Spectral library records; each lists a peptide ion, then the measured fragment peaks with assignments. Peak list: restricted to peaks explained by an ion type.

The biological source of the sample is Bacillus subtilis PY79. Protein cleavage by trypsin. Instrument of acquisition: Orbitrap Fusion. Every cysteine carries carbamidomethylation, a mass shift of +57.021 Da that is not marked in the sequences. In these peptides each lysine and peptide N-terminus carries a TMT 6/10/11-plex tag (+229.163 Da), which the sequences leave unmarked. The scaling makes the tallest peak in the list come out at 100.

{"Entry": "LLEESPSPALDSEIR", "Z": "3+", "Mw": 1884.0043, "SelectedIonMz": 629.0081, "mz": [102.0552,175.1193,230.1708,288.2039,343.2553,456.3401,504.2798,585.3832,619.3076,686.4315,714.4263,773.4639,783.4485,801.4585,803.4288,900.4819,957.5450,967.5320,985.5447,987.5140,1084.5669], "height": [25.95,43.01,92.61,30.59,27.91,33.06,52.53,62.25,30.02,21.35,80.56,19.36,39.54,54.95,53.47,100.00,11.52,11.96,18.19,20.99,13.81], "annotation": ["imm. E","y1","tag ion","y2","b1","b2","y4","b3","y5","a4","b4","a5","b5-H2O","b5","y7","y8","a7","b7-H2O","b7","y9","y10"]}
Probability: 0.99